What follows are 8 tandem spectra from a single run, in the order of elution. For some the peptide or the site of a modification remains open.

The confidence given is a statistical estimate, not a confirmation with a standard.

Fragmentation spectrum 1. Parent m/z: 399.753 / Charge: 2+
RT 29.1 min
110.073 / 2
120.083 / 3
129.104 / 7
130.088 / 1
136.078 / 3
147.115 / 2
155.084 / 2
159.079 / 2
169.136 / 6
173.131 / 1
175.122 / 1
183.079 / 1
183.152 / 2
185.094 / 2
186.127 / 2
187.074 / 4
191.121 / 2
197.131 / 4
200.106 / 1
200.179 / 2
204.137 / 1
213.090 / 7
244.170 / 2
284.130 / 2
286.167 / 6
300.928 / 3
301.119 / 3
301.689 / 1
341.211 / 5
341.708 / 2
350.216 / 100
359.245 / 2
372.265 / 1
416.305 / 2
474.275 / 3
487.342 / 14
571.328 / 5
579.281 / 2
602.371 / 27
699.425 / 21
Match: VPKNRGK
Estimated confidence: about even, 60%
Close rivals: -
Ions assigned: 350.216 is y6++, 602.371 is y5, 699.425 is y6, 169.136 is a2, 197.131 is b2, 474.275 is y4, 341.708 is y6-NH3++, 147.115 is y1, 301.689 is y5++, 130.088 is y1-NH3, 204.137 is y2

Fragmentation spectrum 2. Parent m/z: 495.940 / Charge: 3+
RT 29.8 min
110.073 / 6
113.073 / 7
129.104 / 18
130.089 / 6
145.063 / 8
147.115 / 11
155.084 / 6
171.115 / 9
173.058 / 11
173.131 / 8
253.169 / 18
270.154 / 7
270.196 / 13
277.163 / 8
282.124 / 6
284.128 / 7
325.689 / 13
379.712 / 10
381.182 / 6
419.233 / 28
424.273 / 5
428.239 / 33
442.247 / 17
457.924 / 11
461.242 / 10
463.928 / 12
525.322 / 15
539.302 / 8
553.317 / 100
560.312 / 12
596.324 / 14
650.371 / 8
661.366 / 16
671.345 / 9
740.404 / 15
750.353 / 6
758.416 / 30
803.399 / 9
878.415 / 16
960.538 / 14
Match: no reliable match

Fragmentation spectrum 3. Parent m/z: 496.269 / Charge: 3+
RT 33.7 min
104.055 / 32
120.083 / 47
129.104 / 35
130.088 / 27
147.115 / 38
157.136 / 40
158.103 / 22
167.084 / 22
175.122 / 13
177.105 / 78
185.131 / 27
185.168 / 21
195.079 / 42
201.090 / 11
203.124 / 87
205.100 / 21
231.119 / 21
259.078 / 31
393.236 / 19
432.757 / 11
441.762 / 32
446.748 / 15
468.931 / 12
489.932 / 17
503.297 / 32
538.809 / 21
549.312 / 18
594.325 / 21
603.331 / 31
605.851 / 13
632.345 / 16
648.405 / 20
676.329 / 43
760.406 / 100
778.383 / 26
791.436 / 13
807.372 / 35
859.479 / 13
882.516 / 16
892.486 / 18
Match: no confident match

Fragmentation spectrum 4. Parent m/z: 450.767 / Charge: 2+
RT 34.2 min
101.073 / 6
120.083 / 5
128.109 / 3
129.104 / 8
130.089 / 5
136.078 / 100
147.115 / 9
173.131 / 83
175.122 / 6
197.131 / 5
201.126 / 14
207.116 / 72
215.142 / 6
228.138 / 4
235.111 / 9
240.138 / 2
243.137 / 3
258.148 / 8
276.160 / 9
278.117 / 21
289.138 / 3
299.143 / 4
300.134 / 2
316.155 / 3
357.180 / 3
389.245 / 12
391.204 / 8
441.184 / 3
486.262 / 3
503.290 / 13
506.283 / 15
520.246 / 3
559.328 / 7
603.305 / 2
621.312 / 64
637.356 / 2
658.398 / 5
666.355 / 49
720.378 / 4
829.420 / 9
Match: ELVNNALK
Estimated confidence: about even, 40%
Close rivals: -
Ions assigned: 147.115 is y1, 559.328 is y5, 215.142 is a2, 658.398 is y6, 130.089 is y1-NH3, 243.137 is b2

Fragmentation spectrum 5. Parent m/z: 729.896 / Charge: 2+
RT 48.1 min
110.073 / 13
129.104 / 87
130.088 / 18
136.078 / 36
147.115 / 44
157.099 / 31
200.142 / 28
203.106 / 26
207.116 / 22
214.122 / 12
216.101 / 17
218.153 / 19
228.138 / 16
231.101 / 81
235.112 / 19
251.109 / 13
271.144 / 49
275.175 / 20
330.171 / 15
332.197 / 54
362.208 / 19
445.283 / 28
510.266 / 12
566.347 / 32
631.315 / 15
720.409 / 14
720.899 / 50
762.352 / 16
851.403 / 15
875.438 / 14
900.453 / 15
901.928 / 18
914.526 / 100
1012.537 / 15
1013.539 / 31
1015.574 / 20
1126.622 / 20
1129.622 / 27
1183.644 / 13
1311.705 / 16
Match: unknown

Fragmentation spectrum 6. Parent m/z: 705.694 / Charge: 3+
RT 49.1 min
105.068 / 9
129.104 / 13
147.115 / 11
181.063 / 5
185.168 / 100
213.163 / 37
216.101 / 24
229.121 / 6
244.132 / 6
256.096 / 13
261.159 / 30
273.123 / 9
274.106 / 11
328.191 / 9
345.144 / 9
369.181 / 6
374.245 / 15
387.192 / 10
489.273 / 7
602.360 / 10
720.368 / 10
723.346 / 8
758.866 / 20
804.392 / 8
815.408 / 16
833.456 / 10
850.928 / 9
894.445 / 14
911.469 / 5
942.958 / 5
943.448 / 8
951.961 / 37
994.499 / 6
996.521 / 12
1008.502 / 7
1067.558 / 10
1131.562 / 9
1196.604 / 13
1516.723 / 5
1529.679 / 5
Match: not identified

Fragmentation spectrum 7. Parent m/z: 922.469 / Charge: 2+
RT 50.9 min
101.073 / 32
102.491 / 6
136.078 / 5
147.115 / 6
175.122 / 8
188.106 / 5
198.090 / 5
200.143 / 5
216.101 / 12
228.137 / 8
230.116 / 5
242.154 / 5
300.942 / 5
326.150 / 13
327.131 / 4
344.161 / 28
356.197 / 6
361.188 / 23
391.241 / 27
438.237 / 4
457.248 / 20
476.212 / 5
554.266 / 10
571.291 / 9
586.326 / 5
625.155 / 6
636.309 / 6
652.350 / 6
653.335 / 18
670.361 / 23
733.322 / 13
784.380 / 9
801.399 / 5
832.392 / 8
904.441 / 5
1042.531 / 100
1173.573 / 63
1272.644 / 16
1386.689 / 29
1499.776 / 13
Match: not identified

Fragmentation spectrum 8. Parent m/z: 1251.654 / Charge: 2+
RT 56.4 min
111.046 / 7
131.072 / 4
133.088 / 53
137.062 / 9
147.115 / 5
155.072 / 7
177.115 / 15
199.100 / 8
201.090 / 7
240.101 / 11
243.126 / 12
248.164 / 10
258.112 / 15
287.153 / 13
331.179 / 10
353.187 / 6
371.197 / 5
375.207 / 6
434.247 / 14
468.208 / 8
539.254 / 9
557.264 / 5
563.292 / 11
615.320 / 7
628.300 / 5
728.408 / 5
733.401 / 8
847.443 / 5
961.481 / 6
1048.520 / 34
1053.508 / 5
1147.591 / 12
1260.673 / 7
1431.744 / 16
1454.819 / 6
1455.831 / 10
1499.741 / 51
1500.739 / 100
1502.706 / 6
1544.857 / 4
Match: unassigned

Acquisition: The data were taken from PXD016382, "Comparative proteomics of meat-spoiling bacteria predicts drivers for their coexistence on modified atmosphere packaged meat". Conditions of this sample: material: bacterial cells; medium: meat simulation medium; time: exponential growth phase. Proteins were digested with trypsin. Spectra from Q Exactive HF-X, fragmentation method HCD.